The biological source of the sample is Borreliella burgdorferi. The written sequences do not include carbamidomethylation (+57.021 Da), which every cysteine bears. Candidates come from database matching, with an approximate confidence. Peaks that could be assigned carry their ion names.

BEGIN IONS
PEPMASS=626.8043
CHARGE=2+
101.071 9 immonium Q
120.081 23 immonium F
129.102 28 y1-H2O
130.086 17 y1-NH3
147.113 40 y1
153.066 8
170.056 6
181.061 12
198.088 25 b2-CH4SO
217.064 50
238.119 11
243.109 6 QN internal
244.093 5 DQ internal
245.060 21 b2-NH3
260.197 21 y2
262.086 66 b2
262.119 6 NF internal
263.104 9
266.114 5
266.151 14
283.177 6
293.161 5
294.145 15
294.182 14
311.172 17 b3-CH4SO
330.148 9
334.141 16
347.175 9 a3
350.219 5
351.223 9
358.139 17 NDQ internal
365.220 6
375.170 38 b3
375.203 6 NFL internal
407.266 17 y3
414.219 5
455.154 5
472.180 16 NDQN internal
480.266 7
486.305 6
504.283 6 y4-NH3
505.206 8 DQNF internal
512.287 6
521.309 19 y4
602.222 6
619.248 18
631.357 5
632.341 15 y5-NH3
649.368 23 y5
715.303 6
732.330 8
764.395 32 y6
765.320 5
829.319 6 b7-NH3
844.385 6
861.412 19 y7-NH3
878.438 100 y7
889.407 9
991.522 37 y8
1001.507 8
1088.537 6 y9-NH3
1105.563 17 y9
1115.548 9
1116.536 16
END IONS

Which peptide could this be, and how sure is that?
M(+15.99)NINDQNFLK
Chance of being right: 0.99

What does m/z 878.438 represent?
The ion y7 gives the peak at m/z 878.438; it corresponds to the last 7 residues (NDQNFLK), charge 1+.

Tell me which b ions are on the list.
b2 and b3.